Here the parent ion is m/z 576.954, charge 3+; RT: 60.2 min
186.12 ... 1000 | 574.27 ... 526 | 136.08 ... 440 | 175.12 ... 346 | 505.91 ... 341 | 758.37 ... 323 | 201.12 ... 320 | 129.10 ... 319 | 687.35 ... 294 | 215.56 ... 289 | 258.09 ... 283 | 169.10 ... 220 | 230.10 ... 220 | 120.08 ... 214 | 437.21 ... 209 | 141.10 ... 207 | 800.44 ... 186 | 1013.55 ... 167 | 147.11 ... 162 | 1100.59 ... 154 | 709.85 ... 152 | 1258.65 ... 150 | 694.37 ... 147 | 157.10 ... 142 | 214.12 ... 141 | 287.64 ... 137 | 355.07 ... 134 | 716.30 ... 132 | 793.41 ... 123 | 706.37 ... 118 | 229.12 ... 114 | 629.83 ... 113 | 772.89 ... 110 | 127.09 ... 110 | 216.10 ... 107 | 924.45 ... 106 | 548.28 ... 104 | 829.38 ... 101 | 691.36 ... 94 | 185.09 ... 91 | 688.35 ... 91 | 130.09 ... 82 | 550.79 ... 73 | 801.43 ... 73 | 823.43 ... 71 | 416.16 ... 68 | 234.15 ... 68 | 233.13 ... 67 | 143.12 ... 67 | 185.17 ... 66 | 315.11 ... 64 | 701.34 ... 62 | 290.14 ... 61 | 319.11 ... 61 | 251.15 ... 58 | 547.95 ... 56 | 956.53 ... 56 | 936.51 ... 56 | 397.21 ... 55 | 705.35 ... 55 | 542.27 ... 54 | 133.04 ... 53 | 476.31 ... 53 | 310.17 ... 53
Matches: no peptide assigned

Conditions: Digest: trypsin. Instrument: Q Exactive HF-X, HCD.